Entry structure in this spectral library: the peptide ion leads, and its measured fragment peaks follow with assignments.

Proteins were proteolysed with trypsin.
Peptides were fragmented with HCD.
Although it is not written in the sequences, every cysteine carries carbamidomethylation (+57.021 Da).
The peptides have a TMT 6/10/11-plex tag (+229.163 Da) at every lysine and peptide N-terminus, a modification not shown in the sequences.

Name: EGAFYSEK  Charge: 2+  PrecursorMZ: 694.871
  mz: 110.0704, int: 22
  mz: 156.0755, int: 6
  mz: 169.1322, int: 22
  mz: 173.1482, int: 8
  mz: 175.1176, int: 17
  mz: 176.1585, int: 6
  mz: 183.1478, int: 6
  mz: 186.1516, int: 5
  mz: 188.1582, int: 10
  mz: 197.1271, int: 10
  mz: 211.1430, int: 6
  mz: 230.1688, int: 100 [tag ion]
  mz: 315.2572, int: 7
  mz: 331.2156, int: 12 [a1]
  mz: 343.2520, int: 9
  mz: 345.2224, int: 10
  mz: 359.2104, int: 20 [b1]
  mz: 376.2731, int: 30 [y1]
  mz: 416.2322, int: 5 [b2]
  mz: 430.2833, int: 5
  mz: 459.2730, int: 6 [a3]
  mz: 472.2924, int: 7
  mz: 487.2680, int: 9 [b3]
  mz: 505.3113, int: 5 [y2]
  mz: 586.3777, int: 6
  mz: 592.3466, int: 7 [y3]
  mz: 631.3350, int: 19
  mz: 634.3348, int: 9 [b4]
  mz: 673.4037, int: 6
  mz: 674.4062, int: 9
  mz: 714.4364, int: 6
  mz: 718.3240, int: 13
  mz: 755.4079, int: 5 [y4]
  mz: 797.3951, int: 6 [b5]
  mz: 831.4088, int: 9
  mz: 1030.5338, int: 5 [y7]
  mz: 1041.5430, int: 12
  mz: 1128.5714, int: 12
  mz: 1231.5978, int: 13
  mz: 1233.6008, int: 7
Probability: 99%

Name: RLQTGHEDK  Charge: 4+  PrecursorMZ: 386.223
  mz: 110.0704, int: 100 [immonium H]
  mz: 157.1242, int: 3
  mz: 167.0914, int: 6
  mz: 181.0594, int: 3
  mz: 193.6380, int: 4 [b1++]
  mz: 199.0700, int: 2
  mz: 206.6583, int: 7
  mz: 230.1687, int: 29 [tag ion]
  mz: 236.1821, int: 3
  mz: 247.1949, int: 3
  mz: 248.1790, int: 2
  mz: 298.8519, int: 27
  mz: 300.2112, int: 3
  mz: 314.2087, int: 4 [b3++]
  mz: 342.7189, int: 2
  mz: 344.2465, int: 3
  mz: 350.7345, int: 15
  mz: 357.2326, int: 3
  mz: 361.1925, int: 2
  mz: 364.7327, int: 3 [b4++]
  mz: 367.2267, int: 2
  mz: 369.2422, int: 8
  mz: 371.2295, int: 6
  mz: 376.2731, int: 36 [y1]
  mz: 379.1705, int: 2
  mz: 379.2452, int: 24
  mz: 384.2365, int: 3 [b5-H2O++]
  mz: 393.2427, int: 22 [b5++]
  mz: 447.7742, int: 27
  mz: 461.7719, int: 10 [b6++]
  mz: 482.3257, int: 6 [b2-NH3]
  mz: 490.3147, int: 3
  mz: 491.2992, int: 20 [y2]
  mz: 499.3518, int: 5 [b2]
  mz: 602.3300, int: 4 [y3-H2O]
  mz: 610.3844, int: 5 [b3-NH3]
  mz: 620.3401, int: 10 [y3]
  mz: 757.4819, int: 3 [a5]
  mz: 768.4491, int: 4 [b5-NH3]
  mz: 785.4761, int: 10 [b5]
Probability: 99%

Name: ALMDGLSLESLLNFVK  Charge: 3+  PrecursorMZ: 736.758
  mz: 110.0704, int: 13
  mz: 120.0799, int: 25 [immonium F]
  mz: 133.0848, int: 79
  mz: 136.0744, int: 20
  mz: 141.0534, int: 12
  mz: 147.1005, int: 21
  mz: 155.0690, int: 25
  mz: 159.0904, int: 44
  mz: 173.1270, int: 32 [internal LS-CO]
  mz: 201.1220, int: 24 [internal LS]
  mz: 230.1687, int: 64 [tag ion]
  mz: 301.2048, int: 13 [b1]
  mz: 312.1536, int: 20
  mz: 376.2731, int: 100 [y1]
  mz: 414.2880, int: 13 [b2]
  mz: 450.2437, int: 24
  mz: 459.2479, int: 21
  mz: 475.3407, int: 79 [y2]
  mz: 492.7874, int: 12
  mz: 545.3267, int: 27 [b3]
  mz: 612.4245, int: 13
  mz: 622.4076, int: 48 [y3]
  mz: 660.3531, int: 37 [b4]
  mz: 717.3743, int: 85 [b5]
  mz: 733.3796, int: 18
  mz: 776.4875, int: 12
  mz: 802.4645, int: 27 [a6]
  mz: 830.4565, int: 70 [b6]
  mz: 846.4659, int: 21
  mz: 849.5323, int: 40 [y5]
  mz: 899.4772, int: 90 [b7-H2O]
  mz: 904.5245, int: 22
  mz: 905.5273, int: 31
  mz: 917.4876, int: 90 [b7]
  mz: 1012.5621, int: 13 [b8-H2O]
  mz: 1030.5734, int: 18 [b8]
  mz: 1101.6476, int: 11
  mz: 1159.6111, int: 17 [b9]
  mz: 1228.6326, int: 34 [b10-H2O]
  mz: 1246.6487, int: 14 [b10]
Probability: 99%

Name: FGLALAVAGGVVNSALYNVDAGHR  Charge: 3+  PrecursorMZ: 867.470
  mz: 110.0704, int: 11 [immonium H]
  mz: 136.0746, int: 6 [immonium Y]
  mz: 175.1176, int: 21 [y1]
  mz: 202.0809, int: 9 [internal NS]
  mz: 214.1173, int: 8 [internal VN]
  mz: 230.1687, int: 8 [tag ion]
  mz: 257.1592, int: 6
  mz: 285.1538, int: 8 [internal VAGG]
  mz: 366.2339, int: 12
  mz: 401.7522, int: 27
  mz: 440.2334, int: 46 [y4]
  mz: 451.2861, int: 19
  mz: 486.8044, int: 10
  mz: 506.7706, int: 6
  mz: 515.3146, int: 6
  mz: 547.3401, int: 15 [b3]
  mz: 555.2593, int: 11 [y5]
  mz: 618.3763, int: 54 [b4]
  mz: 654.3263, int: 6 [y6]
  mz: 731.4594, int: 62 [b5]
  mz: 768.3685, int: 17 [y7]
  mz: 802.4958, int: 100 [b6]
  mz: 901.5633, int: 28 [b7]
  mz: 931.4299, int: 25 [y8]
  mz: 972.6008, int: 12 [b8]
  mz: 1029.6218, int: 9 [b9]
  mz: 1044.5137, int: 15 [y9]
  mz: 1086.6423, int: 24 [b10]
  mz: 1087.6451, int: 25 [b10 13C]
  mz: 1115.5505, int: 10 [y10]
  mz: 1116.5536, int: 11 [y10 13C]
  mz: 1185.7104, int: 7 [b11]
  mz: 1186.7133, int: 8 [b11 13C]
  mz: 1202.5817, int: 10 [y11]
  mz: 1203.5858, int: 12 [y11 13C]
  mz: 1300.6014, int: 6
  mz: 1316.6238, int: 15 [y12]
  mz: 1317.6267, int: 19 [y12 13C]
  mz: 1415.6908, int: 8 [y13]
  mz: 1416.6945, int: 12 [y13 13C]
Probability: 99%

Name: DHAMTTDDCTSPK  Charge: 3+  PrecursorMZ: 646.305
  mz: 110.0705, int: 26 [immonium H]
  mz: 112.0861, int: 7
  mz: 158.0910, int: 7
  mz: 175.1177, int: 42
  mz: 188.1580, int: 7
  mz: 227.1009, int: 6
  mz: 229.1653, int: 8
  mz: 230.1689, int: 100 [tag ion]
  mz: 237.1665, int: 11 [y2++]
  mz: 241.6299, int: 6 [b2++]
  mz: 272.1699, int: 11 [y3-NH3++]
  mz: 277.1487, int: 20 [b3++]
  mz: 304.1595, int: 16
  mz: 345.1944, int: 6 [b1]
  mz: 365.2360, int: 11
  mz: 376.2735, int: 51 [y1]
  mz: 393.2309, int: 17
  mz: 473.3257, int: 31 [y2]
  mz: 475.3413, int: 10
  mz: 482.2530, int: 19 [b2]
  mz: 513.2258, int: 8
  mz: 527.3229, int: 15
  mz: 546.3760, int: 25
  mz: 548.3320, int: 15
  mz: 548.8240, int: 7
  mz: 553.2886, int: 20 [b3]
  mz: 557.3378, int: 20
  mz: 560.3563, int: 15 [y3]
  mz: 618.3281, int: 7
  mz: 661.4005, int: 7 [y4]
  mz: 674.3045, int: 12
  mz: 684.3283, int: 10 [b4]
  mz: 689.3766, int: 7
  mz: 690.3361, int: 6
  mz: 763.3750, int: 9
  mz: 900.3976, int: 39
  mz: 1116.4768, int: 7 [b8]
  mz: 1134.4999, int: 9
  mz: 1135.4930, int: 22
  mz: 1137.5045, int: 9
Probability: 99%